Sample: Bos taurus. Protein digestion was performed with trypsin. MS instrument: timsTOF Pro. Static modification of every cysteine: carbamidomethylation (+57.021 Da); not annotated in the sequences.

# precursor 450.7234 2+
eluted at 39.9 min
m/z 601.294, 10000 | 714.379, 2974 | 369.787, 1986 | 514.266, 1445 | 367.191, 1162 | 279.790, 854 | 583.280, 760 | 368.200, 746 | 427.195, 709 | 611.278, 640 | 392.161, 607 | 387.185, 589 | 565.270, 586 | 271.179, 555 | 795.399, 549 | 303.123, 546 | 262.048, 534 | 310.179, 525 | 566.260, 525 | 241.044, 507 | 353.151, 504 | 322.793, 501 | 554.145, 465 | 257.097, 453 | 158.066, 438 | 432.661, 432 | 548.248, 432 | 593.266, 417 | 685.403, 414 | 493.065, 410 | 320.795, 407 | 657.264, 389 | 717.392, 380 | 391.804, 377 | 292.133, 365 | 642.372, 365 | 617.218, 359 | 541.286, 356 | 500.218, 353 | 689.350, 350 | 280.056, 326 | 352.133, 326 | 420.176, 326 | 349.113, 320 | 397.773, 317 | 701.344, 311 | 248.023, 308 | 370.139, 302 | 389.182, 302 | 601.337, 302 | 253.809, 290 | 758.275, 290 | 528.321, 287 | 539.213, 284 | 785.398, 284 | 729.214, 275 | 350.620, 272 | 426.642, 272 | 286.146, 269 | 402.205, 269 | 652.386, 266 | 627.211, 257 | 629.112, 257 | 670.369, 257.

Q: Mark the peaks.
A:
310.179  y2
387.185  b4
514.266  y4
583.280  y5-H2O
601.294  y5
714.379  y6

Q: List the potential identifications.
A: EGISGFYK
Confidence in the match: probable
Not ruled out: none close

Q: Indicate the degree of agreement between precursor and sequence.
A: The mass error is -7.4 ppm, as the calculated m/z is 450.7267.

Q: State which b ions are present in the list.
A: b4.

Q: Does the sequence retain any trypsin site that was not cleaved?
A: No site was missed.